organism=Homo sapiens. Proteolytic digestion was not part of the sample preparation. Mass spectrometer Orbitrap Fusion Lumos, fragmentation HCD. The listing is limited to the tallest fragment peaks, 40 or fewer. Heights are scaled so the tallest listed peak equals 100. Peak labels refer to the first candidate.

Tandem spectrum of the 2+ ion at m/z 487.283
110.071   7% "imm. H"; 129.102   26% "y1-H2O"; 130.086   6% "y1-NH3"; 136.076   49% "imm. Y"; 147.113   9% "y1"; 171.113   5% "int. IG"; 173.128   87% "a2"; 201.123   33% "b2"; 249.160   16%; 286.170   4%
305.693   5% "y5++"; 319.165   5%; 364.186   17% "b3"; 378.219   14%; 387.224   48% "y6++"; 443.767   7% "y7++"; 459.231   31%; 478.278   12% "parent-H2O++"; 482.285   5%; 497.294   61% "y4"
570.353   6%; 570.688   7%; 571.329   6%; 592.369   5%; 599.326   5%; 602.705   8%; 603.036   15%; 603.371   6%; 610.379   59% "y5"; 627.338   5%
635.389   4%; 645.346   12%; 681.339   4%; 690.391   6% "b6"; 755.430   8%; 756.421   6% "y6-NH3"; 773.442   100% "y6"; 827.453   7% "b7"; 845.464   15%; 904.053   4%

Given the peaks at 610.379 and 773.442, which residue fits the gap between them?
Gap: 163.063 | Match: tyrosine (Y) | Residue mass: 163.063

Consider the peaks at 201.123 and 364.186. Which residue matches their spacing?
The separation is 163.063, consistent with tyrosine (Y) at residue mass 163.063.

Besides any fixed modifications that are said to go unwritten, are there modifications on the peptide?
No modifications to list.

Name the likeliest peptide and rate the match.
SLYIGRHK
P(correct): 99%

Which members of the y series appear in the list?
y1, y4, y5, y6 and y7.

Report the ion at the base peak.
The peak at m/z 773.442 is the ion y6, which here means the last 6 residues (YIGRHK), charge 1+.